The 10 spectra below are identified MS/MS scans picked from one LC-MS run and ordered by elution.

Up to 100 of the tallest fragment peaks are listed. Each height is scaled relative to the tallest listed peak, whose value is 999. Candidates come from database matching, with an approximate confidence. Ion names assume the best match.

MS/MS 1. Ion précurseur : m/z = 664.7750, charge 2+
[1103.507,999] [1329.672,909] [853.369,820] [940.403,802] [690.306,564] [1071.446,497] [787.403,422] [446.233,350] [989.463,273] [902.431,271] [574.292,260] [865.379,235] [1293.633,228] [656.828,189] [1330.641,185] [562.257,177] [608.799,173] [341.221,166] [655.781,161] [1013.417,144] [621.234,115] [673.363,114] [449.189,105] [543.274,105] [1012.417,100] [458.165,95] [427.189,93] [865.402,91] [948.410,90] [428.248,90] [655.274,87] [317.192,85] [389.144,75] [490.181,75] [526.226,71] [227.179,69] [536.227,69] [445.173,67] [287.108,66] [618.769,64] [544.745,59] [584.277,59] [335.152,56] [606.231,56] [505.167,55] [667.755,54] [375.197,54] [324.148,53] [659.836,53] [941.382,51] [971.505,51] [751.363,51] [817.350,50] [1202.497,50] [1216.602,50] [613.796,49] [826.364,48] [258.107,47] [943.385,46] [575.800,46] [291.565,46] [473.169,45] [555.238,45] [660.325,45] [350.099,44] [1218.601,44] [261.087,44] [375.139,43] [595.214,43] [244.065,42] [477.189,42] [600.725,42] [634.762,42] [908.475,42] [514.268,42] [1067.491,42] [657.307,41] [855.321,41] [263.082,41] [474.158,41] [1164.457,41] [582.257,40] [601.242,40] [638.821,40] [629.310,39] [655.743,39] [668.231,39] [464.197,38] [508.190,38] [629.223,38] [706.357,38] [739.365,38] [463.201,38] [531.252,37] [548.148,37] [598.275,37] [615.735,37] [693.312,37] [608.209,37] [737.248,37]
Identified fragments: y3 375.197, y4 446.233, y6 690.306, y7 853.369, y7++ 427.189, y8 940.403, y9 1071.446, y9++ 536.227, b3 258.107, b4 389.144, b5-H2O 458.165, b6-H2O 621.234, prec-H2O++ 655.781
Peptide: GAEMSYDEAEAR (0.99)
PTMs: none
Backbone bonds with an ion: 6 of 11
Source protein: Coiled-coil domain-containing protein SCD2 isoform X1 (LOC107831161, A0AC58SPP6)
Apparently also in the isolation window: IINSDNVQEAAR (2+), giving y3 317.192, b3 341.221, b4 428.248, b5 543.274, y5 574.292, y6 673.363, y7 787.403, y8 902.431, y9 989.463, y10 1103.507

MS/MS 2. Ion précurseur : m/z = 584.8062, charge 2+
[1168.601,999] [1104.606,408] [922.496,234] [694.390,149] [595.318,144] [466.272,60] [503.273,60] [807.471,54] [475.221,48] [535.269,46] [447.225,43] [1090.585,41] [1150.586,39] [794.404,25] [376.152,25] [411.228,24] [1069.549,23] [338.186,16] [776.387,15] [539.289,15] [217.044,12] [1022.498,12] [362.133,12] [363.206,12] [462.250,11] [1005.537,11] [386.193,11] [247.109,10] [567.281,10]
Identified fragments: y3 466.272, y4 595.318, y5 694.390, y6 807.471, y7 922.496, y8 1069.549, y8++ 535.269, b2 247.109, b3 362.133, b4 475.221, b8 1022.498, y8-CH4SO 1005.537, y8-CH4SO++ 503.273, a4 447.225, prec 1168.601, internal-M(+15.99)DL 376.152
Peptide: VM(+15.99)DLVEYRK (0.99)
PTMs: oxidation on M2
Backbone bonds with an ion: 7 of 8

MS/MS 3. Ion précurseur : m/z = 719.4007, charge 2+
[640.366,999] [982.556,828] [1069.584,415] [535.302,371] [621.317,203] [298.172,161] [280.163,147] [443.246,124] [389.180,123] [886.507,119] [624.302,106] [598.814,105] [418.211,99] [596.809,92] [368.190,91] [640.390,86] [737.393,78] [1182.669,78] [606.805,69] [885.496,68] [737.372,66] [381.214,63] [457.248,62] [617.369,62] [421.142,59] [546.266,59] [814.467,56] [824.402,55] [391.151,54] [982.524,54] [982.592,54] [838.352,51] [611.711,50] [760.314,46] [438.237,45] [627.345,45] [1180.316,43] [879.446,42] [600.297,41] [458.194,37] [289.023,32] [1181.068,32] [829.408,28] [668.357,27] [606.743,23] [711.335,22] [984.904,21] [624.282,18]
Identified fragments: y7 814.467, y8 885.496, y9 982.556, y10 1069.584, y10++ 535.302, y11 1182.669, y12++ 640.366, b5-H2O 438.237, internal-PAPTEQ 624.302, internal-PTEQIV 668.357
Peptide: SAPISPAPTEQIVK (0.90)
PTMs: none
Backbone bonds with an ion: 6 of 13

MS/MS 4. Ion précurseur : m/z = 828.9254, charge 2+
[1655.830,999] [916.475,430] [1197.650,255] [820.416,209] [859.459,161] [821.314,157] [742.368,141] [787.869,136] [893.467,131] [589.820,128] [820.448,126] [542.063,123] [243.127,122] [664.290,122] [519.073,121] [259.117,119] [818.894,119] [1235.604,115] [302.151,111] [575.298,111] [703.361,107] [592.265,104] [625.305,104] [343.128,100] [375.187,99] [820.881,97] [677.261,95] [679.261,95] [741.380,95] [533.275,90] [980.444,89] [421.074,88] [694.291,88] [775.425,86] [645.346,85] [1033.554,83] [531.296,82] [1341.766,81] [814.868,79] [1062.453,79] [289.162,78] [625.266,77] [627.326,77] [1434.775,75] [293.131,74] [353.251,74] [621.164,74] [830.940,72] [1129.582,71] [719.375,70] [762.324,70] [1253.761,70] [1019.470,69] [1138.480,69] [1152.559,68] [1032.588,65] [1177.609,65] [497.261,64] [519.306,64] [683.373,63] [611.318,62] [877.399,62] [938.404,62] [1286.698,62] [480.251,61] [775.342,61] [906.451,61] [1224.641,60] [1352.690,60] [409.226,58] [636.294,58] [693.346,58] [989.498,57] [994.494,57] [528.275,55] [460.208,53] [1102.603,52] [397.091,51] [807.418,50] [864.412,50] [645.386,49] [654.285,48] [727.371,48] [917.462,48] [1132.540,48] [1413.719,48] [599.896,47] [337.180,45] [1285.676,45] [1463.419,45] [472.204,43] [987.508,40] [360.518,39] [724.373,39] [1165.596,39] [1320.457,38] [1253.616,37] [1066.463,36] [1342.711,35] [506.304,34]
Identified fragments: y5 519.306, y8 859.459, y9 916.475, y10 987.508, y12 1197.650, y14 1413.719, b5 460.208, b8 741.380, b14 1352.690, y15-NH3++ 742.368, prec-NH3++ 820.416
Peptide: VGSESPLAGPDQLTSAK (0.90)
PTMs: none
Backbone bonds with an ion: 7 of 16

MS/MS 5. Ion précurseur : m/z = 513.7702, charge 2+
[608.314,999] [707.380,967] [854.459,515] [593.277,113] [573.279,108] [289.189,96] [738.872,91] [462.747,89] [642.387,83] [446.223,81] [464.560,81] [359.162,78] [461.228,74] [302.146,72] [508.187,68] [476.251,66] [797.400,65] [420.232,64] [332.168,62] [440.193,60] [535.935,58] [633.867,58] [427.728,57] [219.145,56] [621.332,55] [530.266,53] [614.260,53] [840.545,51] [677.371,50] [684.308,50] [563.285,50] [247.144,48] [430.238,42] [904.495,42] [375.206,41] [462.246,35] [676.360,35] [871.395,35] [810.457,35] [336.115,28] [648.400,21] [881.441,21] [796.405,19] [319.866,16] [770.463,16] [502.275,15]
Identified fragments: y6 608.314, y7 707.380, y8 854.459, y8++ 427.728, b5 476.251, y4-H2O 462.246, b3-H2O 302.146, internal-FV 247.144
Peptide: ATFVGAGFTR (0.90)
PTMs: none
Backbone bonds with an ion: 4 of 9

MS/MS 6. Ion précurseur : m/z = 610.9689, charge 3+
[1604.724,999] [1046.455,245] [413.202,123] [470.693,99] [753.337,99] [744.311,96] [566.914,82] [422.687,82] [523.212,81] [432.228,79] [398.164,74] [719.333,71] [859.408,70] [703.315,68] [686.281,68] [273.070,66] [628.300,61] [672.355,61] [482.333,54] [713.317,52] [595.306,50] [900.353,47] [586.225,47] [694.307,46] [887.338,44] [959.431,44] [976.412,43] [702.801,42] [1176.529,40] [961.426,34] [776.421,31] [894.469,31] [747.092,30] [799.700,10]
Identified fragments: y7 959.431, y8 1046.455, y11++ 702.801, y12++ 753.337, y13 1604.724, y14++ 859.408, y11-NH3++ 694.307, y12-H2O++ 744.311
Peptide: IIVTTQESDSYYHFK (0.90)
PTMs: none
Backbone bonds with an ion: 6 of 14

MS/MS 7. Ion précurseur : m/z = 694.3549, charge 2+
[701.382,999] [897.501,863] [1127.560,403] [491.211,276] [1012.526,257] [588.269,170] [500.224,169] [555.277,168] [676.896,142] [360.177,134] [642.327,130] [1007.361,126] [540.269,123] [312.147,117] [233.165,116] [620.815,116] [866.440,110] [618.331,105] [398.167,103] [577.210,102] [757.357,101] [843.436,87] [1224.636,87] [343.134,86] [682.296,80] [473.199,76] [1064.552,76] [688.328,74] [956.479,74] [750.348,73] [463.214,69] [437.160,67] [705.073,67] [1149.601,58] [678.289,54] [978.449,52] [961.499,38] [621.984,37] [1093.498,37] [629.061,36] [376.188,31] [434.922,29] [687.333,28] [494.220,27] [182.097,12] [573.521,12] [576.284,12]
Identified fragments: y7 701.382, y9 897.501, y10 1012.526, y11 1127.560, y12++ 620.815, b3 376.188, b4 491.211, b5 588.269, b6 687.333, b9 956.479, y11-H2O++ 555.277, b4-H2O 473.199, a2 233.165
Peptide: FIDDPVPATGLDK (0.99)
PTMs: none
Backbone bonds with an ion: 7 of 12
Source protein: Photosystem II 22 kDa protein, chloroplastic (psbS2, Q2LAH1)

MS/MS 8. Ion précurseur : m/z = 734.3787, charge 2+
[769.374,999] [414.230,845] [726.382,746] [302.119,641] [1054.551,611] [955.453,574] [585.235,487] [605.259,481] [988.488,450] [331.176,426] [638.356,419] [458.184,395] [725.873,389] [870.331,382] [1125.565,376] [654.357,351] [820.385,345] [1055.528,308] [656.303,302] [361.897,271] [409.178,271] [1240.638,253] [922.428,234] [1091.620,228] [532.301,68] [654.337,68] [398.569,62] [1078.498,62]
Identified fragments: y6 654.337, y7 769.374, y8 955.453, y11 1240.638, b4 414.230, prec-NH3++ 725.873
Peptide: QVSVVWDAYTATK (0.90)
PTMs: none
Backbone bonds with an ion: 5 of 12

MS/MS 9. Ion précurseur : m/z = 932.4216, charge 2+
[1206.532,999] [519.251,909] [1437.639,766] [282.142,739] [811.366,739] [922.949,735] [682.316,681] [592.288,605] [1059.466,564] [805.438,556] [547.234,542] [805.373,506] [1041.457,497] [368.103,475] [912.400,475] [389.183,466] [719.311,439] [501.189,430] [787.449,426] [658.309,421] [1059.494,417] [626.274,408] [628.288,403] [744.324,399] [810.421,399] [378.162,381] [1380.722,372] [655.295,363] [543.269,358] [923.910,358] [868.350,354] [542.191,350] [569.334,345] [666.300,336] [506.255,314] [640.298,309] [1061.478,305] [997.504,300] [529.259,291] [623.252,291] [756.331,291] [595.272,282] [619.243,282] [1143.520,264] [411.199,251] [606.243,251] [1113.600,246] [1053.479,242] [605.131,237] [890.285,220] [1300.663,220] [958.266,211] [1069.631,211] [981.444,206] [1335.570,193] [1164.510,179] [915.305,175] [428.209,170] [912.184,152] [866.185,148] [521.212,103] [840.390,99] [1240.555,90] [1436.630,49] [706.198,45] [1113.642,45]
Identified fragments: y5 519.251, y6 682.316, y7 811.366, y8 912.400, y9 1059.466, y10 1206.532, y11 1335.570, y12 1436.630, b4 428.209, b5 529.259, b6 658.309, b7 805.373, b9 1053.479, y9-H2O 1041.457, y10-NH3++ 595.272, b3-NH3 282.142, b6-H2O 640.298, b10-H2O 1164.510, prec-NH3++ 923.910, internal-TEF 378.162
Peptide: NALETEFFTEYGEASR (0.99)
PTMs: none
Backbone bonds with an ion: 8 of 15

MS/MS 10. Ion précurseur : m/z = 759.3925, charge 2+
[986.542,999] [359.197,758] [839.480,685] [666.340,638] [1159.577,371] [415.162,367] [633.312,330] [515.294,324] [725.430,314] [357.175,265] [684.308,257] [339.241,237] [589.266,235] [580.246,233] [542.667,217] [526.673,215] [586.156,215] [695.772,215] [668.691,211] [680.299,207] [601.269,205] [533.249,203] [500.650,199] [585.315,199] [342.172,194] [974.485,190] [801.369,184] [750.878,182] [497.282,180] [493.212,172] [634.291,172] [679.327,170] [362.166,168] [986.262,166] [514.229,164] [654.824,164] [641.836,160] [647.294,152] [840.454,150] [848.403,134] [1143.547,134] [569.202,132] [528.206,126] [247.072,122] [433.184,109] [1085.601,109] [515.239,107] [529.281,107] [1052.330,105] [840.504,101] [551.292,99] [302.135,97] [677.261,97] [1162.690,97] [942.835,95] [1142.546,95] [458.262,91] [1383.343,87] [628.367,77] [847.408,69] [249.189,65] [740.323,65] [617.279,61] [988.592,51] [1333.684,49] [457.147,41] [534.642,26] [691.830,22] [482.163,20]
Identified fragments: y3 359.197, y5 515.294, y6 628.367, y7 725.430, y8 839.480, y9 986.542, y10 1085.601, y12++ 666.340, b3 302.135, b11 1159.577, y3-NH3 342.172, y5-H2O 497.282, b4-H2O 415.162, b5-H2O 514.229, b11-NH3 1142.546, prec-NH3++ 750.878, internal-DM 247.072, internal-DMVF 493.212, b11-NH3 M+1 1143.547
Peptide: SVDMVFNPLGVPSR (0.99)
PTMs: none
Backbone bonds with an ion: 9 of 13
Source protein: DNA-directed RNA polymerase subunit beta (rpoB, Q3C1G7)

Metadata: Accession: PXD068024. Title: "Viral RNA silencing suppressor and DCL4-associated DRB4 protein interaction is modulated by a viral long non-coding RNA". Origin (species): Nicotiana benthamiana. Sample details: material: leaf; treatment: TurboID-EYFP-p14 (bait); extract: streptavidin enrichment of biotinylated proteins; dose: 200 µM biotin; time: 40 h post-infiltration plus 6 h biotin; method: timsTOF Pro 2, DDA. Digestion: trypsin.